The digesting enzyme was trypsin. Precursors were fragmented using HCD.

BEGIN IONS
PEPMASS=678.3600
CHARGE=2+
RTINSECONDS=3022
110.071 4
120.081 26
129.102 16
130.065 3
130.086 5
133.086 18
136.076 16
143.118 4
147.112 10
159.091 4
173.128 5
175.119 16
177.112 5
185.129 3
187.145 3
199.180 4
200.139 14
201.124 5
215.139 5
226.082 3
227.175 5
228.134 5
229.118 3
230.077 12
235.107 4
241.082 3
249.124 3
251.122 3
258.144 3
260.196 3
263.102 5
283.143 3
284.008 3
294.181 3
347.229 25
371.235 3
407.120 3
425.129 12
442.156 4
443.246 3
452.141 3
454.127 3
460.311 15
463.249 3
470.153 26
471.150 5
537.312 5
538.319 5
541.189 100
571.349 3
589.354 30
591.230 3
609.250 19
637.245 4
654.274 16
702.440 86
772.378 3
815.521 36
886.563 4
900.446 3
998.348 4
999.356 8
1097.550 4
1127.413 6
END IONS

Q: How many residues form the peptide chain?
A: Its length is 12 residues.

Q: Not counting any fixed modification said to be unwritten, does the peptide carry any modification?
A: Yes - cyclisation to pyroglutamate on the N-terminus.

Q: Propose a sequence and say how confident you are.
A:
1. [-17.0265]-QEDNAIIEISLK 90%

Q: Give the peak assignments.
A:
m/z 129.102: y1-H2O
m/z 130.086: y1-NH3
m/z 147.112: y1
m/z 173.128: internal IS-CO
m/z 185.129: internal AI
m/z 199.180: internal II-CO
m/z 201.124: internal IS
m/z 227.175: internal II
m/z 230.077: internal DN
m/z 241.082: b2
m/z 260.196: y2
m/z 347.229: y3
m/z 442.156: a4
m/z 452.141: b4-H2O
m/z 460.311: y4
m/z 470.153: b4
m/z 541.189: b5
m/z 571.349: y5-H2O
m/z 589.354: y5
m/z 637.245: b6-NH3
m/z 654.274: b6
m/z 702.440: y6
m/z 815.521: y7
m/z 886.563: y8

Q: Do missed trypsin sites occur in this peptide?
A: No site was missed.

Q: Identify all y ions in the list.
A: y1, y2, y3, y4, y5, y6, y7 and y8.